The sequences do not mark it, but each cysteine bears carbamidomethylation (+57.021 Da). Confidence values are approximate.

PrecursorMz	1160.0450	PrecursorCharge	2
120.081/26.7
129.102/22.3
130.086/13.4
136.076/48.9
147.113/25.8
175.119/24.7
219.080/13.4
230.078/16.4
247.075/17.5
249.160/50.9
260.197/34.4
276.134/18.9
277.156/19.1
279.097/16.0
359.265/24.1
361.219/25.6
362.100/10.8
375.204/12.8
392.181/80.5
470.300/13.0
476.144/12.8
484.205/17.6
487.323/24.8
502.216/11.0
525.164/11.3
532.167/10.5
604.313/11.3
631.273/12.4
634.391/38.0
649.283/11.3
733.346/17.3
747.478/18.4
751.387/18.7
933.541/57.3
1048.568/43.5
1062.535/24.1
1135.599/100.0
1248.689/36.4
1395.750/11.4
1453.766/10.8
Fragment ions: y1 +K at 147.113; y2 +L at 260.197; y3 +V at 359.265; y4 +Q at 487.323; y5 +F at 634.391; y6 +L at 747.478; y8 +GE at 933.541; y9 +N[Deamidated] at 1048.568; y10 +S at 1135.599; y11 +I at 1248.689; y12 +F at 1395.750; b2 +IY at 277.156; b3 +D at 392.181; y1-H2O at 129.102; y1-NH3 at 130.086; y4-NH3 at 470.300; a2 at 249.160; internal-DM-CO at 219.080; internal-DN at 230.078; internal-DM at 247.075; internal-FQ at 276.134; internal-YD at 279.097; internal-DMD at 362.100; internal-FQV at 375.204; internal-DMDN at 476.144; internal-YDMD at 525.164; immonium F at 120.081; immonium Y at 136.076
Best match: IYDMDNDGFISN[Deamidated]GELFQVLK (confident, 99%)
Molecular formula: C104H155N23O35S | Calculated mass: 2318.0777 Da | Backbone bonds with an ion: 13 of 19 | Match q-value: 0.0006 | Measured neutral mass: 2318.075 Da | Order taken from the database: I1-Y2, M4-G8, G13-E14

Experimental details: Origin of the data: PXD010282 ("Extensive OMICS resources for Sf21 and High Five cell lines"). The study's record names Spodoptera frugiperda and Trichoplusia ni. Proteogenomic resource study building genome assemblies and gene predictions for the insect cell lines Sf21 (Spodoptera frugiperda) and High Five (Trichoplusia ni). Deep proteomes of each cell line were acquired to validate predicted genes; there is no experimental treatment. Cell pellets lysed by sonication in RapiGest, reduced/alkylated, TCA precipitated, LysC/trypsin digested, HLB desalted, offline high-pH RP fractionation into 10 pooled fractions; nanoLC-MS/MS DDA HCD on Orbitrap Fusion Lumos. Conditions of this sample: strain: Sf21; material: cells; extract: tryptic peptides, high pH reversed-phase prefractionated; method: MaxQuant Andromeda peak list, HCD FTMS. Proteolysis: trypsin. The peak lists were processed by MaxQuant, which moves fragments of known charge to their 1+ m/z.